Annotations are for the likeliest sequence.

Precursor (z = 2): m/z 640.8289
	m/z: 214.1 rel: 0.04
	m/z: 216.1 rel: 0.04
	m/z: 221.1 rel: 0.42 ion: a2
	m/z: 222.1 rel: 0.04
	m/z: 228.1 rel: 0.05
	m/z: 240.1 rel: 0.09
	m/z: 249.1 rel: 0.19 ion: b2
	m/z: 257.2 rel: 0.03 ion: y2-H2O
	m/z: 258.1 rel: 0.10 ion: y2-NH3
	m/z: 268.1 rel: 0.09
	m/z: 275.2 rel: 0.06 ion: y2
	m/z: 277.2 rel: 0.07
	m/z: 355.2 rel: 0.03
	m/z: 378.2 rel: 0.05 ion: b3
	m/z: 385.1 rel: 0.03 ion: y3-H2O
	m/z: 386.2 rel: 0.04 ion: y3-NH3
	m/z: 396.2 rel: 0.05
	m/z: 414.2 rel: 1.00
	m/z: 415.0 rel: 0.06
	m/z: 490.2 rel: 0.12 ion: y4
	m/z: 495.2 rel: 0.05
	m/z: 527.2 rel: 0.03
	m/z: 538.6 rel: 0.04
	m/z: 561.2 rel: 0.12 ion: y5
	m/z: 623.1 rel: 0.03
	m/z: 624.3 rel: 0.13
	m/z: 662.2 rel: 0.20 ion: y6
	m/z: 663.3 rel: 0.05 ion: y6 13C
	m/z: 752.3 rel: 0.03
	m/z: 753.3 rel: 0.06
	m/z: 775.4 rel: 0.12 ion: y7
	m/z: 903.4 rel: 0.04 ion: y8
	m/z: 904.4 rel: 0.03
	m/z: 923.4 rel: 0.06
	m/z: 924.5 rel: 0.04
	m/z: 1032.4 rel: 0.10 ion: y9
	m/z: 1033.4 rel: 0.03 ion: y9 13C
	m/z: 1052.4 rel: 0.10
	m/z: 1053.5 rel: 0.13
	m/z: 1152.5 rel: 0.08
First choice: TFEQLTASQQK (high, 99%)
PTMs: none
Calculated monoisotopic mass: 1279.6408 Da
Error: +1.9 ppm
Explained intensity: 41%
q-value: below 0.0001
Source protein: Tyrosine--tRNA ligase 2 (tyrS2, P25151)
Species: Bacillus subtilis
Precursor neutral mass: 1279.643 Da
Order not shown by the fragments: T1-F2, S8-Q9, Q10-K11

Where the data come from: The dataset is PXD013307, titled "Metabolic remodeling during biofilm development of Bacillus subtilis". Sample source (organism): Bacillus subtilis subsp. subtilis NCIB 3610 = ATCC 6051 = DSM 10. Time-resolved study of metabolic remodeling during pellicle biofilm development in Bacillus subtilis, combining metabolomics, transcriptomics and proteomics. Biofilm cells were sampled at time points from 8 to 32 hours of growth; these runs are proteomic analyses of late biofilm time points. The protein sample was treated with trypsin for digestion. Precursors were fragmented using HCD. The fragment scans are low resolution (about ±0.5 m/z).